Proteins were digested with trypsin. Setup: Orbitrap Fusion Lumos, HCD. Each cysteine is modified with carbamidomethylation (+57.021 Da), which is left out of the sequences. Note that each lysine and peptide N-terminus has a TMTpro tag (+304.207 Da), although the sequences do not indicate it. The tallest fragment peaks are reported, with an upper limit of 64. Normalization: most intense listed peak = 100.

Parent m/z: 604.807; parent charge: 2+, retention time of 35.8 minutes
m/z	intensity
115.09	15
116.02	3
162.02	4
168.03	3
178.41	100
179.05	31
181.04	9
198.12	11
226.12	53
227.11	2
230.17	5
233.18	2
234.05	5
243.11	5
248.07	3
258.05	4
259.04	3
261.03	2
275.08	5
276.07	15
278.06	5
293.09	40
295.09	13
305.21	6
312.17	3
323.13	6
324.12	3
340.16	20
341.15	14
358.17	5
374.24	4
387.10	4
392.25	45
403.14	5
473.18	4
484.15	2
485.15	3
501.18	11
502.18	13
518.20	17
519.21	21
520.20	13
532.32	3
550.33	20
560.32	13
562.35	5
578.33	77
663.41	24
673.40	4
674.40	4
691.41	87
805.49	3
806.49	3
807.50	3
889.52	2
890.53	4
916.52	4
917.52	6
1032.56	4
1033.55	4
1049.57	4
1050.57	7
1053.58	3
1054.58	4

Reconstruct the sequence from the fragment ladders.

The precursor at m/z 604.807 with charge 2+ has a neutral mass of 1207.599 Da.

y ions read from the C-terminal end; the starting point is water plus a proton (19.018):
y1 179.05: +160.03 = C(+57.02)
y2 293.09: +114.04 = N
y4 518.20: +225.11 = a gap (could be P + Q, in either order)
From the final y ion to the full peptide (MH+): 690.41 = a stretch that the mass alone does not identify

Start at 1.007 (a proton) and follow the b series from the N-terminus:
b1 392.25: +391.24 = S with the terminal +304.21
b2 578.33: +186.08 = W
b3 691.41: +113.08 = L/I
b5 916.52: +225.11 = a gap (could be P + Q, in either order)
The whole peptide (MH+ - H2O) lies 274.08 above the last b ion, matching a gap (could be C(+57.02) + N, in either order)

The steps fix SWL[225.11]NC, where a mass stands for residues that they leave open. Each L may be isoleucine.

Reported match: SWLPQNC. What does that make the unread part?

225.11: PQ, 225.111 by calculation
The peptide's calculated mass is 1207.598 Da.

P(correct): 0.95
Explained peaks:
179.05: y1
198.12: internal PQ-CO
226.12: internal PQ
243.11: internal QN
275.08: y2-H2O
276.07: y2-NH3
293.09: y2
305.21: cleaved tag
340.16: internal PQN
392.25: b1
403.14: y3-H2O
501.18: y4-NH3
518.20: y4
550.33: a2
560.32: b2-H2O
578.33: b2
663.41: a3
673.40: b3-H2O
691.41: b3
916.52: b5